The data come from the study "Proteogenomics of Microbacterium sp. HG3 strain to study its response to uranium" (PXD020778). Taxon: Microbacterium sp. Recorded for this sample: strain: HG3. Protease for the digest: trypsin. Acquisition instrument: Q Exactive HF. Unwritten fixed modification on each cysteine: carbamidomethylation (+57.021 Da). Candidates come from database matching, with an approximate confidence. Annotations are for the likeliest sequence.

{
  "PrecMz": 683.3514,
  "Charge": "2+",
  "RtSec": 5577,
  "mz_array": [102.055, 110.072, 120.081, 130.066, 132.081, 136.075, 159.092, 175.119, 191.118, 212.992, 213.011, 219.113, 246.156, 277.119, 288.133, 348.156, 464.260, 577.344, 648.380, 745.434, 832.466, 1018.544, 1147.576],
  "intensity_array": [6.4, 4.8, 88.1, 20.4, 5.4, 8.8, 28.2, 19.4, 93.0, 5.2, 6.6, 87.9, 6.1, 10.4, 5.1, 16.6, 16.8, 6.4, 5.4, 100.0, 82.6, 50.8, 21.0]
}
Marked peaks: [(175.119, "y_1 +R"), (246.156, "y_2 +A"), (464.260, "y_4 +FA"), (577.344, "y_5 +L"), (648.380, "y_6 +A"), (745.434, "y_7 +P"), (832.466, "y_8 +S"), (1018.544, "y_9 +W"), (1147.576, "y_10 +E"), (219.113, "b_2 +AF"), (348.156, "b_3 +E"), (191.118, "a_2"), (277.119, "int(FE)"), (102.055, "immonium E"), (120.081, "immonium F"), (159.092, "immonium W")]
Putative peptide: AFEWSPALFAAR (0.99)
PTMs: none | Monoisotopic mass: 1364.6877 Da | Intensity explained: 92% | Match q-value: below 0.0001